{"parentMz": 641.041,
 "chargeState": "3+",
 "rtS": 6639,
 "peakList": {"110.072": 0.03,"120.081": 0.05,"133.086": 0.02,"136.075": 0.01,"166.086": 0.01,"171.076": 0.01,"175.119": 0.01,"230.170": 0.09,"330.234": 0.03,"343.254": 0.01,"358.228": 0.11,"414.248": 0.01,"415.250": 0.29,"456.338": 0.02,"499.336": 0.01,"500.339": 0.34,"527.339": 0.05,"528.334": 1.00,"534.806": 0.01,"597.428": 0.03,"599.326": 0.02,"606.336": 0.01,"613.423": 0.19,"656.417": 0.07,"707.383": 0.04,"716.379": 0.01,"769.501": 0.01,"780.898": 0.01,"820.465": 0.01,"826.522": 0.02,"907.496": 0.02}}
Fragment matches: 175.119 = y1 +R; 606.336 = y5; 707.383 = y6 +T; 820.465 = y7 +I; 907.496 = y8 +S; 343.254 = b1 +(tmt)-L; 456.338 = b2 +I; 656.417 = b4 +AE; 769.501 = b5 +L; 826.522 = b6 +G; 120.081 = immonium F; 230.170 = intact tag
Peptide candidates: {"(tmt)-LIAELGSTSITNLGFR": 0.90}
Modified residues: a TMT 6/10/11-plex tag on the N-terminus
Chemical formula: C83[13C]4H146N21[15N]O26
Calculated monoisotopic mass: 1920.0883 Da
Explained intensity: 14%

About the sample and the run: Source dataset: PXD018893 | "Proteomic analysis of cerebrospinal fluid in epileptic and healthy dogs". Sampled organism(s): Canis lupus familiaris. Experimental condition: material: cerebrospinal fluid. The proteins underwent trypsin digestion. Instrument = Q Exactive Plus.